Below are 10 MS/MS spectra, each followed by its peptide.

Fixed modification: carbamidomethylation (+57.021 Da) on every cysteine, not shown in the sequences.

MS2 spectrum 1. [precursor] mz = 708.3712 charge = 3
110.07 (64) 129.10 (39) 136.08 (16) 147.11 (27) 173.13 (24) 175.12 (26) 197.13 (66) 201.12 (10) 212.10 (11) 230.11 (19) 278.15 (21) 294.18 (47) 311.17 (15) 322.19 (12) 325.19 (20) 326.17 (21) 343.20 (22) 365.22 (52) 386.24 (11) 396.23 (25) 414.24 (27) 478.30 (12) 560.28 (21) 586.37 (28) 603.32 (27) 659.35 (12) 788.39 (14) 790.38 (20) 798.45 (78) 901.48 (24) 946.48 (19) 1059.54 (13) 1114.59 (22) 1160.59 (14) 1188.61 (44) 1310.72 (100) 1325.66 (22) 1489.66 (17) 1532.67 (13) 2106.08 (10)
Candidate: REIQQAYGIEHPDAGVALR (90%)
Monoisotopic mass: 2122.0919 Da; Explained intensity: 28%
Peaks accounted for:
y8: 798.45
immonium H: 110.07
b10: 1188.61
y6: 586.37
y1: 175.12
b11: 1325.66
b8: 946.48
immonium Y: 136.08

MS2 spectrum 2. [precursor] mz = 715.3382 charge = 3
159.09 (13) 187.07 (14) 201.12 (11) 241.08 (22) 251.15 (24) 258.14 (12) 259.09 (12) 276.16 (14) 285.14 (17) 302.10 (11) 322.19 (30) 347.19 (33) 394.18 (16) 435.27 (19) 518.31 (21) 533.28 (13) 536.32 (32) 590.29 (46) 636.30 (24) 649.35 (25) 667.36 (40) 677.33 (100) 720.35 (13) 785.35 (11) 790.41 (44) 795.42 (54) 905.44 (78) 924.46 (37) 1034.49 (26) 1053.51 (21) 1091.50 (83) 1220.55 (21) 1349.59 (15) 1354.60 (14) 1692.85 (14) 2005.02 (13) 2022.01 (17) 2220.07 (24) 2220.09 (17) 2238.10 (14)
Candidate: LHALTMQEEGEDLSGWAEK (99%)
Monoisotopic mass: 2142.9892 Da; Explained intensity: 83%
Peaks accounted for:
y6: 677.33
y10: 1091.50
y8: 905.44
b7: 795.42
y5: 590.29
y7: 790.41
b6: 667.36
b8: 924.46
y3: 347.19
b5: 536.32
b3: 322.19
y9: 1034.49
b6-H2O: 649.35
b2: 251.15
internal-EE-H2O: 241.08
b9: 1053.51
b5-H2O: 518.31
y11: 1220.55
b4: 435.27
y12: 1349.59
y2: 276.16
internal-EG: 187.07
b12: 1354.60
y4: 533.28
immonium W: 159.09
internal-EE: 259.09
y2-H2O: 258.14
internal-GED: 302.10
internal-LS: 201.12

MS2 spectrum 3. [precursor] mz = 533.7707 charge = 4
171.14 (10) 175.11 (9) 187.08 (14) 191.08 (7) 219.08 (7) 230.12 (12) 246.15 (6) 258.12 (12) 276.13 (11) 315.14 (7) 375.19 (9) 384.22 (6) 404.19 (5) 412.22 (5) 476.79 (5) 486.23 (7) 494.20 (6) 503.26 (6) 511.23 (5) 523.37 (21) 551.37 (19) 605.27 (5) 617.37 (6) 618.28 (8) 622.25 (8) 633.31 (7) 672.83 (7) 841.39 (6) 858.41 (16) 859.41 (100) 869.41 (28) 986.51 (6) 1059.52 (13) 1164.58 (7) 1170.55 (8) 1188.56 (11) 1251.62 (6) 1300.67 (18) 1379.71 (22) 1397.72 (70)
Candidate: SMFQQLPGTGVKPDQFHSK (90%)
Monoisotopic mass: 2131.0521 Da; Explained intensity: 28%
Peaks accounted for:
y13: 1397.72
y13-H2O: 1379.71
y12: 1300.67
y7: 858.41
y8: 986.51
b4: 494.20
internal-FQQ: 404.19
internal-PGTGV: 412.22

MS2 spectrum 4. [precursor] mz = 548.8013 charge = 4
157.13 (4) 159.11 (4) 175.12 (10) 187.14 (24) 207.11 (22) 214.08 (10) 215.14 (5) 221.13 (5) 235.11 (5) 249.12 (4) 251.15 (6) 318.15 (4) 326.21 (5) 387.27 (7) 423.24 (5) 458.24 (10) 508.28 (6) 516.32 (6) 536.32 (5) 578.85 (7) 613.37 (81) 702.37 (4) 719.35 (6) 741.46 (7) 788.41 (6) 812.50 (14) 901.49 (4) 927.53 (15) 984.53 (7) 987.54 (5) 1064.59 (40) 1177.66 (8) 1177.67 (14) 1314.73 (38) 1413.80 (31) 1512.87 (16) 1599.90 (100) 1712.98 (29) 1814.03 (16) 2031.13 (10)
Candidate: GSSFTLSVVHLHDAKPEVIR (99%)
Monoisotopic mass: 2191.1750 Da; Explained intensity: 84%
Peaks accounted for:
y14: 1599.90
y5: 613.37
y9: 1064.59
y11: 1314.73
y12: 1413.80
y15: 1712.98
internal-TL-CO: 187.14
internal-SF-CO: 207.11
y16: 1814.03
y13: 1512.87
y8: 927.53
y7: 812.50
y10: 1177.67
b3-H2O: 214.08
y1: 175.12
y6: 741.46
y3: 387.27
internal-HL: 251.15
y4: 516.32
internal-SF: 235.11
internal-TL: 215.14
internal-SVVH: 423.24
internal-FT-CO: 221.13
internal-FT: 249.12

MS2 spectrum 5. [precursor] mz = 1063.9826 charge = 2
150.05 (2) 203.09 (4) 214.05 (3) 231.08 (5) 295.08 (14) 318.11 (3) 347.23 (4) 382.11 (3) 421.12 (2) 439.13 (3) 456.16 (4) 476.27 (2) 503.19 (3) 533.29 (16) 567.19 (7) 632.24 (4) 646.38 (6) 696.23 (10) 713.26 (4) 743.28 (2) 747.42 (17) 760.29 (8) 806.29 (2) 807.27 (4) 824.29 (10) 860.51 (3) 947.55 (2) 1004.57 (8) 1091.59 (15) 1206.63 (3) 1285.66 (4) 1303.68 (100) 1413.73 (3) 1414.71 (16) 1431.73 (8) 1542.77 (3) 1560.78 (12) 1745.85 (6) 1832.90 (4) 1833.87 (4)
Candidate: M[Oxidation]M[Oxidation]SGQEQPDSGSITLGETVK (99%)
Monoisotopic mass: 2125.9508 Da; Explained intensity: 93%
Peaks accounted for:
y13: 1303.68
y7: 747.42
y5: 533.29
y14-NH3: 1414.71
y11: 1091.59
b2: 295.08
y15: 1560.78
b7: 824.29
b6: 696.23
y10: 1004.57
y14: 1431.73
b7-CH4SO: 760.29
b5: 567.19
y17: 1745.85
y6: 646.38
b2-CH4SO: 231.08
y13-H2O: 1285.66
b6-CH4SO: 632.24
y3: 347.23
y18: 1832.90
b7-NH3: 807.27
b3: 382.11
b3-CH4SO: 318.11
y8: 860.51
y15-H2O: 1542.77
y12: 1206.63
b4: 439.13
y14-H2O: 1413.73
b5-CH4SO: 503.19
b7-H2O: 806.29
y4: 476.27
b4-H2O: 421.12
y9: 947.55

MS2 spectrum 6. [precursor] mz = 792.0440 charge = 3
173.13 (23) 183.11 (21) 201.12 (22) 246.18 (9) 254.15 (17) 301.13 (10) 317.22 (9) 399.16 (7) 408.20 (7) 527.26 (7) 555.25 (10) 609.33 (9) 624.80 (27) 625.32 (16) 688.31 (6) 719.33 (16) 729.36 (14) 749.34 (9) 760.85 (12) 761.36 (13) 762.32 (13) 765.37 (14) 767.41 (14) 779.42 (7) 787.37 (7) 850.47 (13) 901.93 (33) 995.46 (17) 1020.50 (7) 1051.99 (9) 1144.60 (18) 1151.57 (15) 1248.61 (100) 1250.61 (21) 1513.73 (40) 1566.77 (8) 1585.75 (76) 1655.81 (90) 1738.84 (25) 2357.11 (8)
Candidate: LSANWM[Oxidation]AAAGHPGEDAGLYEAVK (99%)
Monoisotopic mass: 2373.1059 Da; Explained intensity: 64%
Peaks accounted for:
y12: 1248.61
y17: 1655.81
y15: 1513.73
y18^2: 901.93
y12^2: 624.80
y18-CH4SO: 1738.84
a2: 173.13
b2: 201.12
b2-H2O: 183.11
b3-H2O: 254.15
b6: 719.33
y11: 1151.57
y8: 850.47
internal-NW: 301.13
y5: 609.33
y3: 317.22
y20^2: 1051.99
y2: 246.18
y16-H2O: 1566.77
internal-PGED: 399.16
y7: 779.42

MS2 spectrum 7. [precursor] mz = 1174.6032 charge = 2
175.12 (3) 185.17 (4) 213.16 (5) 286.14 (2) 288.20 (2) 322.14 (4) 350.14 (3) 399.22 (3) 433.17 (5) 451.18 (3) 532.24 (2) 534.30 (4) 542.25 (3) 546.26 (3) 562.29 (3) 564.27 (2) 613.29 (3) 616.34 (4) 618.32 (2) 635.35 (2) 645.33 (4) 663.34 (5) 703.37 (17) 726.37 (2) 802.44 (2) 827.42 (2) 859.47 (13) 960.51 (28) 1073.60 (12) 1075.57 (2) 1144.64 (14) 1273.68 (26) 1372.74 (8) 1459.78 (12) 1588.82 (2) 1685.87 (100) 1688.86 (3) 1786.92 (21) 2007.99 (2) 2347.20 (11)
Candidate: IVEGYTPESVEAITGVSAQEIR (99%)
Monoisotopic mass: 2347.1907 Da; Explained intensity: 89%
Peaks accounted for:
y16: 1685.87
y9: 960.51
y12: 1273.68
y17: 1786.92
y6: 703.37
y11: 1144.64
y8: 859.47
y14: 1459.78
y10: 1073.60
y13: 1372.74
b6: 663.34
b2: 213.16
a5: 534.30
b6-H2O: 645.33
y5: 616.34
internal-GYT: 322.14
a2: 185.17
y1: 175.12
internal-PESVEA: 613.29
internal-EGYT: 451.18
internal-PESVE: 542.25
internal-EGY: 350.14
b4: 399.22
b5: 562.29
y2: 288.20
y15: 1588.82
y7: 802.44
internal-VEG: 286.14

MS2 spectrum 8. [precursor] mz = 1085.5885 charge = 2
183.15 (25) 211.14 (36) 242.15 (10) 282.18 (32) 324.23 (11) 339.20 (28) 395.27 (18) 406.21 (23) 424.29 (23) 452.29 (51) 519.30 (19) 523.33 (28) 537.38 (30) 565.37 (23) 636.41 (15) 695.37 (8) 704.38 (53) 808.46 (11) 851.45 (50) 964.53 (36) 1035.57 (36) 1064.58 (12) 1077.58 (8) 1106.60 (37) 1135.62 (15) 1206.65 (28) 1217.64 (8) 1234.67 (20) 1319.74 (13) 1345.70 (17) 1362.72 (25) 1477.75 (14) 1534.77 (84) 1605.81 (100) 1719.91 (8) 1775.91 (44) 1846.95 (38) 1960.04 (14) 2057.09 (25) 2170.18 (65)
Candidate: IPIAGIAGDQQAALFGQLCVK (99%)
Monoisotopic mass: 2169.1616 Da; Explained intensity: 98%
Peaks accounted for:
y15: 1605.81
y14: 1534.77
precursor: 2170.18
y6: 704.38
b5: 452.29
y7: 851.45
y17: 1775.91
y18: 1846.95
y10: 1106.60
b2: 211.14
y8: 964.53
y9: 1035.57
internal-PIA: 282.18
a6: 537.38
internal-PIAGIA: 523.33
internal-PIAG: 339.20
b13: 1206.65
y20: 2057.09
y12: 1362.72
a2: 183.15
a5: 424.29
b6: 565.37
y3: 406.21
y11: 1234.67
y4: 519.30
b4: 395.27
y12-NH3: 1345.70
b12: 1135.62
b7: 636.41
y13: 1477.75
y19: 1960.04
b14: 1319.74
b11: 1064.58
b9: 808.46
b3: 324.23
internal-QL: 242.15
y11-NH3: 1217.64

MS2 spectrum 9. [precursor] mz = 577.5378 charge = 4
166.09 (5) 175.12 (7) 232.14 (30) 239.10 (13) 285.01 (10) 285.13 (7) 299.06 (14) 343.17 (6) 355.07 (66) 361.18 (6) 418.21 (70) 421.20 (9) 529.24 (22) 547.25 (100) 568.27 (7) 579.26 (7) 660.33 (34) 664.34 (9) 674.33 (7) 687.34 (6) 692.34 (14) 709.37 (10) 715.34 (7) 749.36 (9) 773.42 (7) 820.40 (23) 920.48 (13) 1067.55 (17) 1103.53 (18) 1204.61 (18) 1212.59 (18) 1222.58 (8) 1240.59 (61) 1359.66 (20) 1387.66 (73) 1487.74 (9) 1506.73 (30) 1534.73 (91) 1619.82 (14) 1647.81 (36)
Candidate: APDHGTLQPWHFFIIEGEGR (99%)
Monoisotopic mass: 2306.1232 Da; Explained intensity: 86%
Peaks accounted for:
y5: 547.25
b13: 1534.73
b12: 1387.66
y4: 418.21
b11: 1240.59
b14: 1647.81
y6: 660.33
y2: 232.14
a13: 1506.73
b8: 820.40
y5-H2O: 529.24
a12: 1359.66
y10: 1204.61
a11: 1212.59
b10: 1103.53
y9: 1067.55
b7: 692.34
a14: 1619.82
y8: 920.48
a7: 664.34
internal-PWH: 421.20
y12: 1487.74
b11-H2O: 1222.58
y1: 175.12
y7: 773.42
internal-PWHFF: 715.34
internal-HF: 285.13
b7-H2O: 674.33
internal-PWHF: 568.27
b6: 579.26
y3: 361.18
y3-H2O: 343.17
y11-NH3^2: 687.34

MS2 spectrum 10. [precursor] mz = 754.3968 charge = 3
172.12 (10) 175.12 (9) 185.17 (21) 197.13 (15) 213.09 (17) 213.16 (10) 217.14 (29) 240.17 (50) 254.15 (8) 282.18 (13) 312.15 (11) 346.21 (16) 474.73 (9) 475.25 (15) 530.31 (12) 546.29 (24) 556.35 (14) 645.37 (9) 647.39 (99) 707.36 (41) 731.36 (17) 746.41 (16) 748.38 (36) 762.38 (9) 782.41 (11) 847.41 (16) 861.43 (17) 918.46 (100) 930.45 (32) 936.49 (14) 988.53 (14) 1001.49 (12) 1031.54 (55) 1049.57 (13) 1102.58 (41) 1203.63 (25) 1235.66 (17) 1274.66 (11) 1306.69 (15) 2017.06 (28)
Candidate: MIPDVSQALAWLENHPQALK (90%)
Monoisotopic mass: 2260.1674 Da; Explained intensity: 19%
Peaks accounted for:
precursor-H2O^3: 748.38
a2: 217.14
y18: 2017.06
y10: 1235.66
y11: 1306.69
y5: 556.35
y8: 936.49
y9: 1049.57
b18^2: 1001.49

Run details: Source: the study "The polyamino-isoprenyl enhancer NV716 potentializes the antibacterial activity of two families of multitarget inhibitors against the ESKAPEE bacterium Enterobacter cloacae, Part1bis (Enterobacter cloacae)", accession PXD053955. Species sampled: Enterobacter cloacae. Proteins were digested with trypsin. Run on Q Exactive Plus. Processing: isotope clusters collapsed and converted to charge 1; other peaks left as measured.